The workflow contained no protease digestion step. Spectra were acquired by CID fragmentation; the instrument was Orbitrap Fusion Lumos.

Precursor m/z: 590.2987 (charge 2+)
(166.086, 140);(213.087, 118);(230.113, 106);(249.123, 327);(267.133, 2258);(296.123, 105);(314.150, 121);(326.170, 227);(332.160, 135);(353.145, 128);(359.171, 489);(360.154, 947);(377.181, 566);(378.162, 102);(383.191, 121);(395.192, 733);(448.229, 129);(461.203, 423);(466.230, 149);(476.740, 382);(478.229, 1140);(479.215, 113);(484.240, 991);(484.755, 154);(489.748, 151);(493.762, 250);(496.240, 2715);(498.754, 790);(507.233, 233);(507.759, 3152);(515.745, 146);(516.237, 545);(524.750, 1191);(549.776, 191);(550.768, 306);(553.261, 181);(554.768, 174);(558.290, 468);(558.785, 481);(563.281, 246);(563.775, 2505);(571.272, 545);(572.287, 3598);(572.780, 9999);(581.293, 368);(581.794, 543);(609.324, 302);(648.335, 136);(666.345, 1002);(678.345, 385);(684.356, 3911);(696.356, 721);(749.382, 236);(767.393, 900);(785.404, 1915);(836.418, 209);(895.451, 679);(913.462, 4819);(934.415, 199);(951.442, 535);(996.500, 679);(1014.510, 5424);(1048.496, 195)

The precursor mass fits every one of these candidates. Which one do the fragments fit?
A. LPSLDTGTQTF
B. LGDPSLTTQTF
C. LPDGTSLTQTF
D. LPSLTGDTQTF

Option: C; peptide: LPDGTSLTQTF.

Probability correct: 99%
Ions assigned: y1 166.086 | y2 267.133 | y3 395.192 | y4 496.240 | y5 609.324 | y6 696.356 | b3 326.170 | b4 383.191 | b5 484.240 | b6 571.272 | b7 684.356 | b8 785.404 | b9 913.462 | b10 1014.510 | y2-H2O 249.123 | y3-H2O 377.181 | y3-NH3 378.162 | y4-H2O 478.229 | y4-NH3 479.215 | y6-H2O 678.345 | y8-H2O 836.418 | y9-H2O 951.442 | y10-H2O 1048.496 | b5-H2O 466.230 | b6-H2O 553.261 | b7-H2O 666.345 | b8-H2O 767.393 | b9-H2O 895.451 | b10-H2O 996.500 | precursor-H2O^2+ 581.293 | internal PD 213.087 | internal TQ 230.113